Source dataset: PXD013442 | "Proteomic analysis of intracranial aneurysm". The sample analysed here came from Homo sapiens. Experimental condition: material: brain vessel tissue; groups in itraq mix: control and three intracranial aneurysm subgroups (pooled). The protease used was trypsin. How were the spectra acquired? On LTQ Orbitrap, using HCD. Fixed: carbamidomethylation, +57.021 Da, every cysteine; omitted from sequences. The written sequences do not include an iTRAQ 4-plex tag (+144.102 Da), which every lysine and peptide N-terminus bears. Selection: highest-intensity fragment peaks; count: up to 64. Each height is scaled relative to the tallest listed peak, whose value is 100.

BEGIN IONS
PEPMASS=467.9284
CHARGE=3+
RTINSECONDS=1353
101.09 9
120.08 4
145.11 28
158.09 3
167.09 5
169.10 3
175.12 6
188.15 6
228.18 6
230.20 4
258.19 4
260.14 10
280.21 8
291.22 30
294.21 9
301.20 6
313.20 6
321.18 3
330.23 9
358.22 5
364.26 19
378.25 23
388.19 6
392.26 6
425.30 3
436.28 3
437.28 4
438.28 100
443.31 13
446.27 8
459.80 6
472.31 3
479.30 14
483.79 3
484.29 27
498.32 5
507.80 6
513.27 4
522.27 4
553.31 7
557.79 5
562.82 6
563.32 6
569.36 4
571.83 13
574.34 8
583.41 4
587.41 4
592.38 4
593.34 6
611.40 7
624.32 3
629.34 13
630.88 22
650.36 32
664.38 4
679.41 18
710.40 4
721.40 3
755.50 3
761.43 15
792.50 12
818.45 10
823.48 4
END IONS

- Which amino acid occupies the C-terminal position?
  Arginine, i.e. R.

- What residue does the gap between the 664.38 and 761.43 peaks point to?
  The interval measures 97.05 and matches proline (P), residue mass 97.05.

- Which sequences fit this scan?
  DQPRPAFSAIR
Certainty: very strong

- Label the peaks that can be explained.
  120.08 imm F, 145.11 intact tag, 158.09 y1-NH3, 175.12 y1, 260.14 b1, 321.18 b4(2+), 388.19 b2, 446.27 y4, 507.80 y9(2+), 513.27 b8-H2O(2+), 522.27 b8(2+), 557.79 b9(2+), 562.82 y10-H2O(2+), 563.32 y10-NH3(2+), 571.83 y10(2+), 593.34 y5, 624.32 b4-NH3, 664.38 y6, 761.43 y7